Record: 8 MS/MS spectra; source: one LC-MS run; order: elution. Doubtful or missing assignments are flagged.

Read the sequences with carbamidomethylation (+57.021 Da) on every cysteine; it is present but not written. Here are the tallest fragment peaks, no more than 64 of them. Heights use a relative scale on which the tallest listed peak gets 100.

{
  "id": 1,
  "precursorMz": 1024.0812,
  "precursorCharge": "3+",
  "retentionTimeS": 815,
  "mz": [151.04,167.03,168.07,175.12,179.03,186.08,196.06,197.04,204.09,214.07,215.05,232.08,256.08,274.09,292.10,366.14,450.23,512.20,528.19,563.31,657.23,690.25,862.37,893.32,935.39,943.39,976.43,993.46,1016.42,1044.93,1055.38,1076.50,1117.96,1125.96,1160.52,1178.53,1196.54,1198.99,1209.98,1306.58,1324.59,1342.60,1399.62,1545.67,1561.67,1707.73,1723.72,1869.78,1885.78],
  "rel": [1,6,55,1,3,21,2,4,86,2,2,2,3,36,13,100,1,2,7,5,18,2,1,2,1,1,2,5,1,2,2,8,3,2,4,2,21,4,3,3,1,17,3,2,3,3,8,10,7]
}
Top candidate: NNSDISSTR with an N-glycan of about 2077 Da, composition not settled [90%]
Ion assignments: HexHexNAc oxonium = 366.14; HexNAc oxonium = 204.09; HexNAc-2H2O oxonium = 168.07; Y1 = 1196.54; HexNAc-H2O oxonium = 186.08; Y1+Fuc = 1342.60; Y4 = 1723.72; Y5 = 1885.78; Hex2HexNAc oxonium = 528.19; y5 = 563.31; Y0 = 993.46; Y3 = 1561.67; Y2 = 1399.62; HexHexNAcFuc oxonium = 512.20; Y2+Fuc = 1545.67; Y5++ = 943.39; y4 = 450.23; y1 = 175.12; Y4++ = 862.37

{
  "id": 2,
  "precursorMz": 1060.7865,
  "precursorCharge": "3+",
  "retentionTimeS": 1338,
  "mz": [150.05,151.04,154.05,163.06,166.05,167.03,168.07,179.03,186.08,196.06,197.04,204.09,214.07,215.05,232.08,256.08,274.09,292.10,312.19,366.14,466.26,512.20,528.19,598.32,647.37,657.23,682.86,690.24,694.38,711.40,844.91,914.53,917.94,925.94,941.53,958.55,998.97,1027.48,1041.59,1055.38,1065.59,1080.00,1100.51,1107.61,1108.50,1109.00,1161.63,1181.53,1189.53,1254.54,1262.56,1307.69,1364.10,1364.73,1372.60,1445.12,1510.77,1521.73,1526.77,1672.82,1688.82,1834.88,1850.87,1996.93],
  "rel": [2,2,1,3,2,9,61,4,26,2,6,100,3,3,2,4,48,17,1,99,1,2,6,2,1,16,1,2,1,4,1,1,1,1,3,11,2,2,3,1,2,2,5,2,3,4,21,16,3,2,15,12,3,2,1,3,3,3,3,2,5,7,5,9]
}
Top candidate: TPLTAN[Glycan:HexNAc4Hex6Fuc1NeuAc1]ITK [90%]
Ion assignments: HexNAc oxonium = 204.09; HexHexNAc oxonium = 366.14; HexNAc-2H2O oxonium = 168.07; NeuAc-H2O oxonium = 274.09; HexNAc-H2O oxonium = 186.08; Y1 = 1161.63; NeuAc oxonium = 292.10; HexHexNAcNeuAc oxonium = 657.23; Y1+Fuc = 1307.69; Y0 = 958.55; Hex2HexNAc oxonium = 528.19; Y4 = 1688.82; Y5 = 1850.87; b7 = 711.40; Y3 = 1526.77; Y2+Fuc = 1510.77; b6 = 598.32; HexHexNAcFuc oxonium = 512.20; Y2 = 1364.73; Y2++ = 682.86; b5-H2O = 466.26; Y4++ = 844.91; y6 = 647.37; Y5++ = 925.94; b3 = 312.19; b7-NH3 = 694.38

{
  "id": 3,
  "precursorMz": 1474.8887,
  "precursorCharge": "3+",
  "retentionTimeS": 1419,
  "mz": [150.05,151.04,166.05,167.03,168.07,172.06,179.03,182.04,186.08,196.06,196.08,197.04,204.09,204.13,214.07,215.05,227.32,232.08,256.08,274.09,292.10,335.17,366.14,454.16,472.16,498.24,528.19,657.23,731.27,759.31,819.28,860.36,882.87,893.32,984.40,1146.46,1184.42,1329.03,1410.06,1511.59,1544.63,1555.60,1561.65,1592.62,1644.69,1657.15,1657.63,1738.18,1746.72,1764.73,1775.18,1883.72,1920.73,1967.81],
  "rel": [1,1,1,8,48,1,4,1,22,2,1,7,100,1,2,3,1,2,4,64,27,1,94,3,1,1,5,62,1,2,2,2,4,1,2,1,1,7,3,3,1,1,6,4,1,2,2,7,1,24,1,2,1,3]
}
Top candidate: ISEEN[Glycan:HexNAc5Hex6NeuAc3]ETTCYMGK [90%]
Ion assignments: HexNAc oxonium = 204.09; HexHexNAc oxonium = 366.14; NeuAc-H2O oxonium = 274.09; HexHexNAcNeuAc oxonium = 657.23; HexNAc-2H2O oxonium = 168.07; NeuAc oxonium = 292.10; Y1 = 1764.73; HexNAc-H2O oxonium = 186.08; Y0 = 1561.65; Hex2HexNAc oxonium = 528.19; Y1++ = 882.87; Y2 = 1967.81; y7 = 860.36; y6 = 759.31; Y2++ = 984.40; Y4++ = 1146.46; y3 = 335.17; y2 = 204.13; y4 = 498.24

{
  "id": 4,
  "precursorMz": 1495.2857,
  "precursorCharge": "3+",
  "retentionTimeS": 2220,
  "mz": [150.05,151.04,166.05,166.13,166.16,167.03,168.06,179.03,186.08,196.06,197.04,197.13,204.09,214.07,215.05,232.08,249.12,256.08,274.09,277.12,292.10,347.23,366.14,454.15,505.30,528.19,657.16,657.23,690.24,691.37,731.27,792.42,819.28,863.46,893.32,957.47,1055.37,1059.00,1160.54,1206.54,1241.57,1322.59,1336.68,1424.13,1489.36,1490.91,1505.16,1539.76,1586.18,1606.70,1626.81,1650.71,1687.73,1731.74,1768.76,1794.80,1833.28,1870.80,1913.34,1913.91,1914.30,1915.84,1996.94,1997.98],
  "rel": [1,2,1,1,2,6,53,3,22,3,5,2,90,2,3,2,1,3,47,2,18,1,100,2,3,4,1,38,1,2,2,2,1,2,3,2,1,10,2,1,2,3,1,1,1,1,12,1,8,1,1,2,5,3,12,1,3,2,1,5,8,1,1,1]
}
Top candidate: FEVDSPVYN[Glycan:HexNAc5Hex6NeuAc2]ATWSASLK [90%]
Ion assignments: HexHexNAc oxonium = 366.14; HexNAc oxonium = 204.09; HexNAc-2H2O oxonium = 168.06; NeuAc-H2O oxonium = 274.09; HexHexNAcNeuAc oxonium = 657.23; HexNAc-H2O oxonium = 186.08; NeuAc oxonium = 292.10; Y1++ = 1059.00; Y0 = 1913.91; Hex2HexNAc oxonium = 528.19; Y4++ = 1322.59; y5 = 505.30; Y3++ = 1241.57; y6 = 691.37; y8 = 863.46; b2 = 277.12; y7 = 792.42; int PV = 197.13; Y2++ = 1160.54; Y0++ = 957.47; y3 = 347.23; y12 = 1336.68; b11-NH3 = 1206.54; a2 = 249.12

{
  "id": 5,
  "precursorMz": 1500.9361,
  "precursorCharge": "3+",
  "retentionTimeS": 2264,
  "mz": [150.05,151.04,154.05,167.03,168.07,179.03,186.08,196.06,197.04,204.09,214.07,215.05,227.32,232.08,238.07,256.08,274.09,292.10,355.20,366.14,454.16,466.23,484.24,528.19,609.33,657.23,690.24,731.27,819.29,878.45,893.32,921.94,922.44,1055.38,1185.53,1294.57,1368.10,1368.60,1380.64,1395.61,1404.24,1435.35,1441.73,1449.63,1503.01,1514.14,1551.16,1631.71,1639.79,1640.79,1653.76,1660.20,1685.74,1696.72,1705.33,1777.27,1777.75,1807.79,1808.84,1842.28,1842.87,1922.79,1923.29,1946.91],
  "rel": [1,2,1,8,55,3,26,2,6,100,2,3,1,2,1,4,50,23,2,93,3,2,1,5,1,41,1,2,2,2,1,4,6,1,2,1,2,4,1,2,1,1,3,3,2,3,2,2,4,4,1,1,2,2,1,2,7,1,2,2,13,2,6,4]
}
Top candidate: unknown

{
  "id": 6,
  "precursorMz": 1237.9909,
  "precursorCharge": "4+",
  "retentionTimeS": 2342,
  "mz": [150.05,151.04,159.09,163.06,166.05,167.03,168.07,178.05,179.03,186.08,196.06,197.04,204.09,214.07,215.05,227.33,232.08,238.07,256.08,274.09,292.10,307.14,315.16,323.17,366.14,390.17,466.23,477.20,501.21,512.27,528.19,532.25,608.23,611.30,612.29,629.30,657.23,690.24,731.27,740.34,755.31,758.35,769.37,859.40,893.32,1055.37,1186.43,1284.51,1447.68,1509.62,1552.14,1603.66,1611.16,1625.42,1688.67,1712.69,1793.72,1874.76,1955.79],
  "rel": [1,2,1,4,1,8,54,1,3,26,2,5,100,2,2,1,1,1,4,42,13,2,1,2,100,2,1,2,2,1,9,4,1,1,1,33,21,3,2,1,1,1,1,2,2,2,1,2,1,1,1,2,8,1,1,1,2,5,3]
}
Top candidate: SPYEMFGDEEVMCLNGNWTEPPQCK carrying about 1931 Da of N-glycan of unsettled composition [90%]
Ion assignments: HexHexNAc oxonium = 366.14; HexNAc oxonium = 204.09; HexNAc-2H2O oxonium = 168.07; y5 = 629.30; HexNAc-H2O oxonium = 186.08; Hex2HexNAc oxonium = 528.19; Y1++ = 1611.16; Y4++ = 1874.76; y4 = 532.25; y7 = 859.40; int PYE = 390.17; Y3++ = 1793.72; y2 = 307.14; b11 = 1284.51; b4 = 477.20; int PPQ = 323.17; y6 = 758.35; y5++ = 315.16; b5 = 608.23; Y0++ = 1509.62; b14 = 1688.67; y6-H2O = 740.34; b6 = 755.31; immonium W = 159.09; Y2++ = 1712.69

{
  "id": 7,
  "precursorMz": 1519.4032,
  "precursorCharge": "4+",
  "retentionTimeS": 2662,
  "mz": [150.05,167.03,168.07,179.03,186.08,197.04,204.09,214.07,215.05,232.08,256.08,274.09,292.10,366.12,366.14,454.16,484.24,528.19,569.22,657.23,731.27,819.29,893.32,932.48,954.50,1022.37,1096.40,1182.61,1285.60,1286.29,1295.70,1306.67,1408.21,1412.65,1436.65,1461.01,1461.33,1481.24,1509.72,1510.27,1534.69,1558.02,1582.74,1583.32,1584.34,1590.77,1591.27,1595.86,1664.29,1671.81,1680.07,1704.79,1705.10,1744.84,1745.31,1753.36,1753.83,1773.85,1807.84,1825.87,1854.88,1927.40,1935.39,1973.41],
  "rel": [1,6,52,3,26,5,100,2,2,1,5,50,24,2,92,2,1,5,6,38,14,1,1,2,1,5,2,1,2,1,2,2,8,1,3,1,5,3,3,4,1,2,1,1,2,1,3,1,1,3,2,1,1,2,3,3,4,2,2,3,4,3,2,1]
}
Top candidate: unknown

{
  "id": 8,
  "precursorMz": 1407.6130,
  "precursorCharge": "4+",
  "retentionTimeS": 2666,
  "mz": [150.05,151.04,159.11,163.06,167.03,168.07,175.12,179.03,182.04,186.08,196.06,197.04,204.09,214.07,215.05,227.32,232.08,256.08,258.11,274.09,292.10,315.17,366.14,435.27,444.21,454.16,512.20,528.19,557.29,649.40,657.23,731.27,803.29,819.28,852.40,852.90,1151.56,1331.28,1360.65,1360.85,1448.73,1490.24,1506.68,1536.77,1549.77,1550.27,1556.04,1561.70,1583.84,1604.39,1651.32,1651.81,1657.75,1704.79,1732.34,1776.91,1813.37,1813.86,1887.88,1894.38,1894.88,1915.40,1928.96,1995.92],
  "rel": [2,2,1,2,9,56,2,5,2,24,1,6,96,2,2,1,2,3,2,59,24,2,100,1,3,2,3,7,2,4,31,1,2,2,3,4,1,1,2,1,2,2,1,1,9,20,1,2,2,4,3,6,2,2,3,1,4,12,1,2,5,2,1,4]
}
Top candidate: SVQEIQATFFYFTPNKTEDTIFLR with an N-glycan of about 2732 Da, composition not settled [90%]
Ion assignments: HexHexNAc oxonium = 366.14; HexNAc oxonium = 204.09; NeuAc-H2O oxonium = 274.09; HexNAc-2H2O oxonium = 168.07; HexHexNAcNeuAc oxonium = 657.23; HexNAc-H2O oxonium = 186.08; NeuAc oxonium = 292.10; Y1++ iso1 = 1550.27; Y4++ iso1 = 1813.86; Y1++ = 1549.77; Hex2HexNAc oxonium = 528.19; Y2++ iso1 = 1651.81; Y5++ iso1 = 1894.88; Y4++ = 1813.37; y5 = 649.40; Y3++ = 1732.34; b4 = 444.21; Y2++ = 1651.32; int QE = 258.11; y1 = 175.12; b3 = 315.17; Y5++ = 1894.38; b5 = 557.29; y3 = 435.27; a2 = 159.11; b10 = 1151.56

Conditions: Tissue samples come in paired C and N pieces from nine donors (G2–G10), possibly cancer and adjacent normal tissue. Plasma and RB samples were processed in triplicate with additional pretreatment variants (SMSC, RPR). Conditions of this sample: material: plasma. Protease: trypsin. Acquired with HCD fragmentation.